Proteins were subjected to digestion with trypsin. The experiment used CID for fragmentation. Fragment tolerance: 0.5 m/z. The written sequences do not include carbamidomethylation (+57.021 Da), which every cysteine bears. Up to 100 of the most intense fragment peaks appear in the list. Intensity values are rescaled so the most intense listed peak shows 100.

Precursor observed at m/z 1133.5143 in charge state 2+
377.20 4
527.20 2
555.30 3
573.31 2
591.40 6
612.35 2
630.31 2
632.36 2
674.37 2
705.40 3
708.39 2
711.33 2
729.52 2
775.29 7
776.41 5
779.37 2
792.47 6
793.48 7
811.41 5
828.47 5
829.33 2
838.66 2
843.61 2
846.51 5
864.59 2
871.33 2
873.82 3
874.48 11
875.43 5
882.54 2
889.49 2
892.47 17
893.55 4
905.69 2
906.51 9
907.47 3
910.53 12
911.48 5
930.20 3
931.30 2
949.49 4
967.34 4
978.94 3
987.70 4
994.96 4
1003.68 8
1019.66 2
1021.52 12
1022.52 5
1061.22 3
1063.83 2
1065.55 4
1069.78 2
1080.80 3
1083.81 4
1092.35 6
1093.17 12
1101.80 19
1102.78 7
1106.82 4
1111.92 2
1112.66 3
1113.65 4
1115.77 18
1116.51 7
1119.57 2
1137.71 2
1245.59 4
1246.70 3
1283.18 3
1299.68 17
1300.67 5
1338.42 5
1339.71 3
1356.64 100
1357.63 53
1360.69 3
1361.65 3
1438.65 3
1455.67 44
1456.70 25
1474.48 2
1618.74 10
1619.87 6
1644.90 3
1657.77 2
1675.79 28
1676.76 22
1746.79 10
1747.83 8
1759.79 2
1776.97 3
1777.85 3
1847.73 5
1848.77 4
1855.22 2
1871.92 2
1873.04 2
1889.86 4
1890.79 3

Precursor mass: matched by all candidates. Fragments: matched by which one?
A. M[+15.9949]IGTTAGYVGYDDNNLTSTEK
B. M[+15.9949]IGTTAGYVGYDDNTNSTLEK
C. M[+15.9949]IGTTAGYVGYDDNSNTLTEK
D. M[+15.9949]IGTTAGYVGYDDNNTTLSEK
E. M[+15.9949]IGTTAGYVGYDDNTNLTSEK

C, which is M[+15.9949]IGTTAGYVGYDDNSNTLTEK. How many b and y ions match? 22 for A, 21 for B, 24 for C, 20 for D and 20 for E.

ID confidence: 0.99
Annotated peaks:
ion	m/z
y3	377.20
b7-H2O	630.31
y6	705.40
y7	792.47
b8-H2O	793.48
b8	811.41
a9	882.54
y8-NH3	889.49
b9-H2O	892.47
b9-H2O M+1	893.55
y8	906.51
y8 M+1	907.47
b9	910.53
b9 M+1	911.48
b10-H2O	949.49
y19++	1003.68
y9	1021.52
y9 M+1	1022.52
y10-NH3	1119.57
b12	1245.59
b12 M+1	1246.70
y11	1299.68
y11 M+1	1300.67
y12	1356.64
y12 M+1	1357.63
b13	1360.69
b13 M+1	1361.65
y13-NH3	1438.65
y13	1455.67
y13 M+1	1456.70
y14	1618.74
y14 M+1	1619.87
y15	1675.79
y15 M+1	1676.76
y16	1746.79
y16 M+1	1747.83
b17-NH3	1759.79
b18-H2O	1871.92
b18-H2O M+1	1873.04
b18	1889.86
b18 M+1	1890.79